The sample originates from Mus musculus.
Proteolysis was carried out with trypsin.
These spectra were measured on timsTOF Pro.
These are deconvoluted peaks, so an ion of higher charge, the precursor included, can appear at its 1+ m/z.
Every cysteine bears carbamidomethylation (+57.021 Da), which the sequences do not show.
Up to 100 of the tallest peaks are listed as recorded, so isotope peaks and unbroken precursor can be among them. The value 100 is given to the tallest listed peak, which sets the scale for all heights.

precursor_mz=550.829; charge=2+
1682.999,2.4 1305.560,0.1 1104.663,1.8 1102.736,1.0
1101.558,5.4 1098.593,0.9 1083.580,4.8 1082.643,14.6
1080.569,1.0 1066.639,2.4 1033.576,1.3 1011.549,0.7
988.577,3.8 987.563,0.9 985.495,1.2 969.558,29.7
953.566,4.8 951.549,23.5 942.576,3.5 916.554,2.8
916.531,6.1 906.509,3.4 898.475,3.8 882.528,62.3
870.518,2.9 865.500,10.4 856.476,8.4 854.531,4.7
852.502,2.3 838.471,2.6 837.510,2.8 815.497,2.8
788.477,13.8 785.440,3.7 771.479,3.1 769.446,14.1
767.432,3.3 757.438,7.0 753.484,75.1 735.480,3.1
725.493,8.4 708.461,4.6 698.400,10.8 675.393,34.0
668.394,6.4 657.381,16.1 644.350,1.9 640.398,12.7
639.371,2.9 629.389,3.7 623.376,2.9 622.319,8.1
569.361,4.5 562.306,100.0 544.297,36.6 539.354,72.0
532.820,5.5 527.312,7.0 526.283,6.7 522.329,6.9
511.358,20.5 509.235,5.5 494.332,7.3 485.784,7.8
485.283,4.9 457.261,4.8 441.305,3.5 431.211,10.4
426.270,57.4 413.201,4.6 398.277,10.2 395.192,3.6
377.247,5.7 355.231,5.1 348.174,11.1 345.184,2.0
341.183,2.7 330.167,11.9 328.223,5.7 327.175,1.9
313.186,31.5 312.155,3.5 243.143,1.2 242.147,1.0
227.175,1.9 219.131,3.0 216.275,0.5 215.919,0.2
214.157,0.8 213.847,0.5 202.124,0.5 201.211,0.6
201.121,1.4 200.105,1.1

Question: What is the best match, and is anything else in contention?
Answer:
#1 LAQLIK(hib)ESL (confidence 90%)

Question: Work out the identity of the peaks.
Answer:
mz,ion
201.121,y2-H2O
202.124,y2-H2O 13C
219.131,y2
227.175,internal-LI
242.147,internal-QL
313.186,b3
328.223,internal-IK(hib)
330.167,y3-H2O
348.174,y3
355.231,internal-QLI
377.247,b6(2+)
398.277,a4
413.201,internal-K(hib)ES-H2O
426.270,b4
431.211,internal-K(hib)ES
441.305,internal-LIK(hib)
457.261,internal-IK(hib)E
485.283,b8(2+)
511.358,a5
522.329,b5-NH3
539.354,b5
544.297,y4-H2O
562.306,y4
569.361,internal-QLIK(hib)
657.381,y5-H2O
675.393,y5
725.493,a6
735.480,b6-H2O
753.484,b6
788.477,y6
854.531,a7
865.500,b7-NH3
882.528,b7
916.531,y7
951.549,b8-H2O
969.558,b8
987.563,y8

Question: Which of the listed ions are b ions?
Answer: b3, b4, b5, b6, b7 and b8.

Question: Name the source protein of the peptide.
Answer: Kynurenine/alpha-aminoadipate aminotransferase, mitochondrial (Aadat, Q9WVM8), residues 417 to 425.

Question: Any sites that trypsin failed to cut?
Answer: None.

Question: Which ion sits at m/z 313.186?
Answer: Peak m/z 313.186 -> b3: the first 3 residues (LAQ), charge 1+.